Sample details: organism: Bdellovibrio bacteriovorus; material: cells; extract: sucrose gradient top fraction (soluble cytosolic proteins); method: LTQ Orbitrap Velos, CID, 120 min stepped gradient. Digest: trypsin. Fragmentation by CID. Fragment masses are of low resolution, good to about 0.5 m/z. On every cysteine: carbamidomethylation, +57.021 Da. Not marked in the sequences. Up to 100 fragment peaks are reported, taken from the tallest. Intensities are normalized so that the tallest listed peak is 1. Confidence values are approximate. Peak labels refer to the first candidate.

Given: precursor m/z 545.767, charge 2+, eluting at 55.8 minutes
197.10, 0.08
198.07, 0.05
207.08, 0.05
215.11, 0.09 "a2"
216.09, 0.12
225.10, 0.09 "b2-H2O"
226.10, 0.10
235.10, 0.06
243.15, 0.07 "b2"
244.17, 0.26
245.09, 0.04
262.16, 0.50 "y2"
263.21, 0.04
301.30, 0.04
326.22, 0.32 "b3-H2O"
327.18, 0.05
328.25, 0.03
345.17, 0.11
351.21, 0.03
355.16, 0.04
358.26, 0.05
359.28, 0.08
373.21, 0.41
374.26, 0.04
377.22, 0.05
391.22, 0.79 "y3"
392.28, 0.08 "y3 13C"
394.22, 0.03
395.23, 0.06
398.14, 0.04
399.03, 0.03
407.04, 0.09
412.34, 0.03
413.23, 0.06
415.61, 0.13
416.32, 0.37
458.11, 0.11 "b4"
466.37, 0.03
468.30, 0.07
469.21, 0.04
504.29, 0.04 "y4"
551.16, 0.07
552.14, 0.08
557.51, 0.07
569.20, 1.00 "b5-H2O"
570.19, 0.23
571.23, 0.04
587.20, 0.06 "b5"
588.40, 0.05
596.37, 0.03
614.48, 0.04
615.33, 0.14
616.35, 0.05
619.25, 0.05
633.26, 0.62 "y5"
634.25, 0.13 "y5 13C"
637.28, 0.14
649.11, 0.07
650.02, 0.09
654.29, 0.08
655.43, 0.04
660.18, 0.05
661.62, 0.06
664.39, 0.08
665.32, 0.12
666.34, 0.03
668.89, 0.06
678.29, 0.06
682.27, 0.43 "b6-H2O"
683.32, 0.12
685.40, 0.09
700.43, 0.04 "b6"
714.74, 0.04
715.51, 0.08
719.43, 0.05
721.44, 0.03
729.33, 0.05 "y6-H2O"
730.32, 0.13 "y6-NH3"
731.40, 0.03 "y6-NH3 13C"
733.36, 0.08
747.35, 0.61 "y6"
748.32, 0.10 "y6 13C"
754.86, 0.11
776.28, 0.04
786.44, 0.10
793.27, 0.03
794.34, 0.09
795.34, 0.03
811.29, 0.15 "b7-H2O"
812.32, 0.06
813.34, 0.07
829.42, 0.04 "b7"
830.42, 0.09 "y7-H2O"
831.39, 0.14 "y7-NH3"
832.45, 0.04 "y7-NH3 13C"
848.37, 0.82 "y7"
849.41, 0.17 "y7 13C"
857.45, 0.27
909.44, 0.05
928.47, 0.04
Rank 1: EITNEIEDK [near certain, 99%]
Modified residues: none
Molecular formula: C45H75N11O20
Intensity explained: 54%
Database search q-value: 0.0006
Source protein: Prepilin-type cleavage/methylation domain-containing protein (B9G79_05670, A0A1Z3N6H4)
Taxon: Bdellovibrio bacteriovorus
Neutral mass: 1089.519 Da